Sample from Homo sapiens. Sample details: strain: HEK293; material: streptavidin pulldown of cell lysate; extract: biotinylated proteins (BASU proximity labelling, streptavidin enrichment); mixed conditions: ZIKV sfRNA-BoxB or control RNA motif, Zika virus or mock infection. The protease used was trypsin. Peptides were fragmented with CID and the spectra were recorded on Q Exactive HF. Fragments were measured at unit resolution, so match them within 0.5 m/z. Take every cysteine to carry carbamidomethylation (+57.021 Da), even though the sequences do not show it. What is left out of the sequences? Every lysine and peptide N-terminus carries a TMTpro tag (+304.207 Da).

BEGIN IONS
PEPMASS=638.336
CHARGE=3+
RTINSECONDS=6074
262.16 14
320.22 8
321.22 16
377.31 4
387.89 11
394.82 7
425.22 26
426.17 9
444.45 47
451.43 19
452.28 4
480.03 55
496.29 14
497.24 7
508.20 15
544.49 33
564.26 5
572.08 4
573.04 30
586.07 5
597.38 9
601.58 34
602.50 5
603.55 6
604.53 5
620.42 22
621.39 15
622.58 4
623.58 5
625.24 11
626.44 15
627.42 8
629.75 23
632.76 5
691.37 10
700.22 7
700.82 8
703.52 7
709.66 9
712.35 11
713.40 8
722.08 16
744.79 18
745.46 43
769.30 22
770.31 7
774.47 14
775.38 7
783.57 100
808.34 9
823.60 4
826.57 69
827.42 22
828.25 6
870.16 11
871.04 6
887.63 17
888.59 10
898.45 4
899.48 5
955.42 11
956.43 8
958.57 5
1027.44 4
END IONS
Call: LAVDALAEGGSEAYSR [0.99]
Modifications: only the fixed ones
Molecular formula: C76[13C]7H134N20[15N]2O29
Calculated mass: 1911.9863 Da
Explained intensity: 53%
Backbone bonds with an ion: 12 of 15
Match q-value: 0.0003
Organism: Homo sapiens
Peaks accounted for:
262.16 y(2)
387.89 b(5) 2+
425.22 y(3)
426.17 y(3) 13C
444.45 b(6) 2+
480.03 b(7) 2+
496.29 y(4)
544.49 b(8) 2+
573.04 b(9) 2+
601.58 b(10) 2+
625.24 y(5)
703.52 b(4)
709.66 b(12) 2+
712.35 y(6)
744.79 b(13) 2+
769.30 y(7)
770.31 y(7) 13C
774.47 b(5)
775.38 b(5) 13C
808.34 y(8)-H2O
826.57 b(14) 2+
870.16 b(15) 2+
887.63 b(6)
888.59 b(6) 13C
955.42 y(9)
956.43 y(9) 13C
958.57 b(7)